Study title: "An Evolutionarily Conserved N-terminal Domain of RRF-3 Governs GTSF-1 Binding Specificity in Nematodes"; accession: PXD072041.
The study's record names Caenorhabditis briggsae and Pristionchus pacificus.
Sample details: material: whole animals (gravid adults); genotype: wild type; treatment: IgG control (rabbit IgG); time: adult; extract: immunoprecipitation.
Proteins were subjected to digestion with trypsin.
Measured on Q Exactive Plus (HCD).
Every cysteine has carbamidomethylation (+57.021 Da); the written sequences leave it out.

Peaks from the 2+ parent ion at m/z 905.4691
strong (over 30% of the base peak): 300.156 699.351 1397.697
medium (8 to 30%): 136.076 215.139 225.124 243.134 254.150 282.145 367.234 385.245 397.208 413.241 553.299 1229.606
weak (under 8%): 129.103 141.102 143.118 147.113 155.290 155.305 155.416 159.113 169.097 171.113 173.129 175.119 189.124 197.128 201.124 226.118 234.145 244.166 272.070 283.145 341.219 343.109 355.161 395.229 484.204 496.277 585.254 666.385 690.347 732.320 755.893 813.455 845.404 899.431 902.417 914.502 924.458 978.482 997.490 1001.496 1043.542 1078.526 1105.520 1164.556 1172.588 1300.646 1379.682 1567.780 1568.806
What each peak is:
1397.697,y13
699.351,y13^2+
300.156,b3
385.245,a4
1229.606,y11
225.124,b2-18
397.208,y3
553.299,y5
282.145,b3-18
215.139,a2
243.134,b2
413.241,b4
136.076,immonium Y
1300.646,y12
234.145,y2
1043.542,y9
143.118,internal LG-28
169.097,internal PA
914.502,y8
355.161,internal PAGE
395.229,b4-18
141.102,internal PA-28
813.455,y7
755.893,y14^2+
666.385,y6
484.204,internal PAGEE
1172.588,y10
1379.682,y13-18
690.347,y13-18^2+
129.103,y1-18
147.113,y1
226.118,internal PAG
585.254,internal PAGEET
496.277,y4
171.113,internal LG
997.490,b10
Plausible peptides:
1) ELGLPAGEETFIGVYSK (prob. 0.99)
PTMs: none
Chemical formula: C83H128N18O27
Monoisotopic mass: 1808.9196 Da
Intensity explained: 82%
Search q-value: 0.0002
Source protein: Long-chain-fatty-acid--CoA ligase (WBGene00095961, A0A2A6CB17)
Species: Pristionchus pacificus
Residues whose order the peaks leave open: E1-L2